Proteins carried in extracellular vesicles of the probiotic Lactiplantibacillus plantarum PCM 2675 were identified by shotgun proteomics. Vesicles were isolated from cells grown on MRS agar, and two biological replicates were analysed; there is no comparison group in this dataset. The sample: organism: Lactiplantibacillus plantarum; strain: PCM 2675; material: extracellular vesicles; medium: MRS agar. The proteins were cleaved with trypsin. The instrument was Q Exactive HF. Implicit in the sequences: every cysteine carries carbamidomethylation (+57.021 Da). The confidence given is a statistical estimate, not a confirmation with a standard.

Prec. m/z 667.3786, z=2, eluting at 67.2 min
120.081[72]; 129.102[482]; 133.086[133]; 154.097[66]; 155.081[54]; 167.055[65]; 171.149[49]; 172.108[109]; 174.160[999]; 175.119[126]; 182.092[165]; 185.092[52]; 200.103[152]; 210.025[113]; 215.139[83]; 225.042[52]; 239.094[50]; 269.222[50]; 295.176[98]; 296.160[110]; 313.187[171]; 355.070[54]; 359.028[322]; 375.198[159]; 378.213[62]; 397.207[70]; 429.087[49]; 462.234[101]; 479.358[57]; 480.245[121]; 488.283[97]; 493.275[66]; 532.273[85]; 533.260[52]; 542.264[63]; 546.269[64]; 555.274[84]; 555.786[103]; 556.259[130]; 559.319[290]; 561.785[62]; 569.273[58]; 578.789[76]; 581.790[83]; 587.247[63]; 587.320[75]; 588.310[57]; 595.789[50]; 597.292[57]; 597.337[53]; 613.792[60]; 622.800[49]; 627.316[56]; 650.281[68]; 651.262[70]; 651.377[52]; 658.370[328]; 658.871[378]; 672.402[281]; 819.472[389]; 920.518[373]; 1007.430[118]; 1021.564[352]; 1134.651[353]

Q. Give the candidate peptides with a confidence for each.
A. QALTTFLAIAER (near certain)

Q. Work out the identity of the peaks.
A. immonium F = 120.081, a2 = 172.108, y1 = 175.119, b2-H2O = 182.092, b2 = 200.103, internal LT = 215.139, b3-H2O = 295.176, b3-NH3 = 296.160, b3 = 313.187, y3 = 375.198, b4-NH3 = 397.207, y4 = 488.283, y5 = 559.319, precursor-H2O^2+ = 658.370, precursor-H2O^2+ iso1 = 658.871, y6 = 672.402, y7 = 819.472, y8 = 920.518, y9 = 1021.564, y10 = 1134.651

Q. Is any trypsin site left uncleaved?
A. It has none.

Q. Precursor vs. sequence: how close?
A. Calculated m/z: 667.3774; error: +1.9 ppm.

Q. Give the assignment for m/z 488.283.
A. For m/z 488.283, the assignment is y4: the last 4 residues (IAER), charge 1+.

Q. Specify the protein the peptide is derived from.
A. Dipeptidase PepV (pepV, A0A3M6KUD2, Lactiplantibacillus pentosus), residues 47 to 58; the same sequence is also encoded elsewhere (other genes: 4).